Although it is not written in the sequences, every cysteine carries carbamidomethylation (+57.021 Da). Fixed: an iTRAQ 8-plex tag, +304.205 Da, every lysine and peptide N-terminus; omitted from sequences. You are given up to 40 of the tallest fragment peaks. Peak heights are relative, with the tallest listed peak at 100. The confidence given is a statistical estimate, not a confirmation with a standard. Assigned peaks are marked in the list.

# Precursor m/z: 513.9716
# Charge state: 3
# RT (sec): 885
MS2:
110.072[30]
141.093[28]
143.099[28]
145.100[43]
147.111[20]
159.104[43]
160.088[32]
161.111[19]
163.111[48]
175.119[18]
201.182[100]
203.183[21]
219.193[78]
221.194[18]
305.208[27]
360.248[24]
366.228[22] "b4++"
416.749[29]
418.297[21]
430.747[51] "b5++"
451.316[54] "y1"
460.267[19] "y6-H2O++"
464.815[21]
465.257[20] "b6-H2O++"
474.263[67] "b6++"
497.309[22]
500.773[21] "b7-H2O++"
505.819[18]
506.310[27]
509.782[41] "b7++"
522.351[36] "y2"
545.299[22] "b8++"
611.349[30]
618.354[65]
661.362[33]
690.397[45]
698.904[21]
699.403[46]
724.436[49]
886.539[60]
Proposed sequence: RAAQESAAK
Confidence: almost certain
Other candidates: none
PTMs: only the fixed ones
Monoisotopic mass: 1538.8990 Da
Share of listed intensity explained: 25%
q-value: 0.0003
Order not shown by the fragments: R1-Q4

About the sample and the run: The sample material stems from Penaeus vannamei. Sample details: material: hepatopancreas; treatment: white spot syndrome virus infection; time: 12 h post infection. Protease: trypsin. The instrument was Q Exactive HF.